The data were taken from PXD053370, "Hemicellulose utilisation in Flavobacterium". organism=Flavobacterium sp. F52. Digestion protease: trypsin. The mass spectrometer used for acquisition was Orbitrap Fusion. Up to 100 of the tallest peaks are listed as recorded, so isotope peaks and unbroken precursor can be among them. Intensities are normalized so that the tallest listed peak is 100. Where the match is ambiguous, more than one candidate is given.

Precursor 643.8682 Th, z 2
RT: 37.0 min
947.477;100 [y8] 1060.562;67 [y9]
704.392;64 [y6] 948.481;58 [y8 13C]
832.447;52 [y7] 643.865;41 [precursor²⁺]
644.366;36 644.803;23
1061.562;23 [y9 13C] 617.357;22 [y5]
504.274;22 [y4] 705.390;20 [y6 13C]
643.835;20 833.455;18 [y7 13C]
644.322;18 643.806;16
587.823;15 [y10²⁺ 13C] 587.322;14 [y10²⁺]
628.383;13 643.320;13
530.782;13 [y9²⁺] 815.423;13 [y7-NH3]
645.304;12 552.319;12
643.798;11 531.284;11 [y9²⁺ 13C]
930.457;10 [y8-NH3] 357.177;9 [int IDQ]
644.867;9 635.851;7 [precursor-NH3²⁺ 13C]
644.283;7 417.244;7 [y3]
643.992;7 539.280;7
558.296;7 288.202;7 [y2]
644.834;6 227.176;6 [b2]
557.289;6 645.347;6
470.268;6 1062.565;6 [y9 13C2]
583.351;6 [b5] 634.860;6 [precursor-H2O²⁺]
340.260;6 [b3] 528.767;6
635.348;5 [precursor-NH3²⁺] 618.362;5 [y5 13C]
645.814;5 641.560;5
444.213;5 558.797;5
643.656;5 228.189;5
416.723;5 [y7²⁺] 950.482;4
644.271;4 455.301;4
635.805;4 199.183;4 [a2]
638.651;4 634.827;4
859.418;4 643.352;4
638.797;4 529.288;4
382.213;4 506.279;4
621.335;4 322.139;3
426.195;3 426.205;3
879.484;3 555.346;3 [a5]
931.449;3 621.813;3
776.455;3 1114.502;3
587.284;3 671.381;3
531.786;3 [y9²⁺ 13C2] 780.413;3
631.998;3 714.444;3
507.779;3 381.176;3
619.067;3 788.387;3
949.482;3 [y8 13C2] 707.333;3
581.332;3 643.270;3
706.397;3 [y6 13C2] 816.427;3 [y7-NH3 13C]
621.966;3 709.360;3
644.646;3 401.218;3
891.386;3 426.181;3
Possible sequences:
* LLIDQSLSEIR	leaning
* LIIDQSLSEIR	doubtful